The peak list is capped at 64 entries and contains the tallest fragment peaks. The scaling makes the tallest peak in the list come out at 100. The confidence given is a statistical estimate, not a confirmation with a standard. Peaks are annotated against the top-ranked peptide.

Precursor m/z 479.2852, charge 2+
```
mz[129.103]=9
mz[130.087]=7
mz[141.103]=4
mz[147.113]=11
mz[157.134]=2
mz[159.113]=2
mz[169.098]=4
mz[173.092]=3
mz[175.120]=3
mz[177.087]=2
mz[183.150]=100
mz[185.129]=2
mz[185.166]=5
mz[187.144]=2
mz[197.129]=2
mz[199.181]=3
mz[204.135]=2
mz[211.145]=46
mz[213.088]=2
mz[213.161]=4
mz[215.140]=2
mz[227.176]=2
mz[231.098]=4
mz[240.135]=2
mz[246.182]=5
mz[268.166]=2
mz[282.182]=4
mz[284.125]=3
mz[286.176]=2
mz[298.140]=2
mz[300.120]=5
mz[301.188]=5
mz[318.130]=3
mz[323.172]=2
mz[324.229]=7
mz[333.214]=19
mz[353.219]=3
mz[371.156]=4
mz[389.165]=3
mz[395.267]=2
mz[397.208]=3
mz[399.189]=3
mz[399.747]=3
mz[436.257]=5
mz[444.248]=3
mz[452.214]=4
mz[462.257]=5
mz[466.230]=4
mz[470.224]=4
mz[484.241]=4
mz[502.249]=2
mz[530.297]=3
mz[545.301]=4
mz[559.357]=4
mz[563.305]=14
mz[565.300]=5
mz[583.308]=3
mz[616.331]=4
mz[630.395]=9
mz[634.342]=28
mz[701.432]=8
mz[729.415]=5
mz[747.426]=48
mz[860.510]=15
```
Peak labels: 129.103 y1-H2O | 130.087 y1-NH3 | 147.113 y1 | 157.134 LA-CO internal | 173.092 AT internal | 183.150 a2 | 185.129 LA internal | 199.181 LL-CO internal | 211.145 b2 | 213.088 TE-H2O internal | 227.176 LL internal | 231.098 TE internal | 246.182 y2 | 268.166 LAT-H2O internal | 286.176 LAT internal | 300.120 TES-H2O internal | 318.130 TES internal | 324.229 b3 | 333.214 y3 | 389.165 ATES internal | 395.267 b4 | 444.248 y4-H2O | 462.257 y4 | 563.305 y5 | 616.331 y6-H2O | 634.342 y6 | 729.415 y7-H2O | 747.426 y7 | 860.510 y8
Plausible peptides:
#1 PLLATESVK, very high, 99%
Monoisotopic mass: 956.5542 Da
Share of listed intensity explained: 74%
Bonds covered: 8 of 8
Source protein: Trans-Golgi network integral membrane protein 2 (TGOLN2, O43493)
Residues: 19-27
Residues the ladder does not order: none

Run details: The sample comes from Homo sapiens. How were the ions fragmented? By HCD.